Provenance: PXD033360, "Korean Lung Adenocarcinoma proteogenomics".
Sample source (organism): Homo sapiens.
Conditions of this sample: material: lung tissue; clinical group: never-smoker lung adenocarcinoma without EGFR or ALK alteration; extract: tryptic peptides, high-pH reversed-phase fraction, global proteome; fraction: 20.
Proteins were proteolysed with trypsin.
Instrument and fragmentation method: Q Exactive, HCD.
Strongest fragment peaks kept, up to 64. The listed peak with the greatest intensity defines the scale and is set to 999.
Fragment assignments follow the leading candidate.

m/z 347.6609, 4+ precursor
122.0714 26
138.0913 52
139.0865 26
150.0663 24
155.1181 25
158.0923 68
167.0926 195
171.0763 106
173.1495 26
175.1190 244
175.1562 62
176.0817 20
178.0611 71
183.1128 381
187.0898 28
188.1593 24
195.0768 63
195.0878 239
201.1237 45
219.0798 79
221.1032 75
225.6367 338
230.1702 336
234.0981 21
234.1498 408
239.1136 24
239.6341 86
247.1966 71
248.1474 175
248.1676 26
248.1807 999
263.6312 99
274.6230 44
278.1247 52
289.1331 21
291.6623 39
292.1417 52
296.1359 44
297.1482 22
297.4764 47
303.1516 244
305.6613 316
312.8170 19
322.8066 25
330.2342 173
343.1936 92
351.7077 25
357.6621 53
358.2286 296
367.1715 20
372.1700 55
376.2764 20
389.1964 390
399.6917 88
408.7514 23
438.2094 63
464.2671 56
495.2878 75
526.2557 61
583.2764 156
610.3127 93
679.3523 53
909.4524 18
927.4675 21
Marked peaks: 175.12 y1 | 358.23 b1 | 495.29 b2 | 248.15 b2²⁺ | 610.31 b3 | 305.66 b3²⁺ | 399.69 b5²⁺ | 158.09 y1-NH3 | 289.13 y2-NH3 | 389.20 y3-CH4SO | 526.26 y4-CH4SO | 583.28 y5-CH4SO | 239.63 b2-NH3²⁺ | 297.15 b3-NH3²⁺ | 330.23 a1 | 230.17 intact tag
Candidates:
- [TMT6plex]-QHDMGHM[Oxidation]MR 70%
- [TMT6plex]-QHDM[Oxidation]GHMMR 20%
Too few site-determining ions to place the modification firmly.
Protein match: Fibronectin (FN1, P02751)